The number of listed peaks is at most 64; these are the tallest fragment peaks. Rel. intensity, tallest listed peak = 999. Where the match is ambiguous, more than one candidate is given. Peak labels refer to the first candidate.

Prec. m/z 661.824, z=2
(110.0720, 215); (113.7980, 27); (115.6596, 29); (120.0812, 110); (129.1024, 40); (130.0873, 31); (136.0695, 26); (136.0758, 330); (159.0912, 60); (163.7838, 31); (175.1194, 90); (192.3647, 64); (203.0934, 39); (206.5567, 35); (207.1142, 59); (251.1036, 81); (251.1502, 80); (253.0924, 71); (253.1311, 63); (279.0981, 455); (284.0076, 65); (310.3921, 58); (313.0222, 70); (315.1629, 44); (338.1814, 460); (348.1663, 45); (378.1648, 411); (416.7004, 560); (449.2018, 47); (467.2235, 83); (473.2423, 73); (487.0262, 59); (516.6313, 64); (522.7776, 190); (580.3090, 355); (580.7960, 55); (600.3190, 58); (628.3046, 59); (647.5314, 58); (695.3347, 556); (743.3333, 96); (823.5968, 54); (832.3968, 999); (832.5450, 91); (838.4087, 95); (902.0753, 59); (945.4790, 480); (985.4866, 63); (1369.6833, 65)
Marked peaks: y1 +R (175.1194), y2 +Y (338.1814), y3 +E (467.2235), y4 +I (580.3090), y5 +D (695.3347), y5(2+) (348.1663), y6 +H (832.3968), y6(2+) (416.7004), y7 +L (945.4790), y7(2+) (473.2423), y8(2+) +V (522.7776), b2 +YD (279.0981), b3 +V (378.1648), b5 +LH (628.3046), b6 +D (743.3333), b7-H2O (838.4087), a2 (251.1036), int(LH) (251.1502), int(HD) (253.0924), immonium H (110.0720), immonium Y (136.0758)
Plausible peptides: {"YDVLHDIEYR": "almost certain, 99%"}
Chemical formula: C60H87N15O19 | Theoretical neutral mass: 1321.6303 Da | Explained intensity: 79% | Measured neutral mass: 1321.633 Da | Order taken from the database: Y1-D2

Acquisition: The sample under study is from Homo sapiens. The data were collected using HCD fragmentation.